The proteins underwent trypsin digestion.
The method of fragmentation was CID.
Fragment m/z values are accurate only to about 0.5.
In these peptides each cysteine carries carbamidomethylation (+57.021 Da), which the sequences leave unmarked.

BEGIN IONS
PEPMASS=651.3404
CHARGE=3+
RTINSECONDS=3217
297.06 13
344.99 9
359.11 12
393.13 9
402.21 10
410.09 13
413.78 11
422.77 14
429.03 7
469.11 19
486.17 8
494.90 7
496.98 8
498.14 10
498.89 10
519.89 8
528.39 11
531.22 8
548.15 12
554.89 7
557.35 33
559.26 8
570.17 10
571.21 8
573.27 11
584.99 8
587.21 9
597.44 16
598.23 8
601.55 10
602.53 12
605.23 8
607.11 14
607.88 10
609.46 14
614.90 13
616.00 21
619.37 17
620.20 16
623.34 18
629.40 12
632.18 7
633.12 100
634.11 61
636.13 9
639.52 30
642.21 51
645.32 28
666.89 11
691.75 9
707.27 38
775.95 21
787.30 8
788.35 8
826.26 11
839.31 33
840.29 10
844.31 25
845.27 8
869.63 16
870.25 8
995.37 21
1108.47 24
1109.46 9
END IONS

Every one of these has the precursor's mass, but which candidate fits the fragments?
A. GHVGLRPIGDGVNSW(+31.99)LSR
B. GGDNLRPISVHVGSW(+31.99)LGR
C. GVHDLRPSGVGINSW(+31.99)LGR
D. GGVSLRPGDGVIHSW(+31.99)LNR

Candidate D. Matched b and y ion counts: 4 for A, 3 for B, 1 for C and 21 for D.

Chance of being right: 0.90
Annotated peaks: y3 at 402.21 | y6++ at 422.77 | b11++ at 498.14 | b12++ at 554.89 | y9++ at 557.35 | b6 at 570.17 | y4 at 620.20 | b13++ at 623.34 | p-H2O+++ at 645.32 | b14++ at 666.89 | y12++ at 691.75 | y5 at 707.27 | b15++ at 775.95 | y6-H2O or y14++ at 826.26 | b9 at 839.31 | b9 isotope at 840.29 | y6 at 844.31 | y6 isotope at 845.27 | y15++ at 870.25 | b11 at 995.37 | b12 at 1108.47 | b12 isotope at 1109.46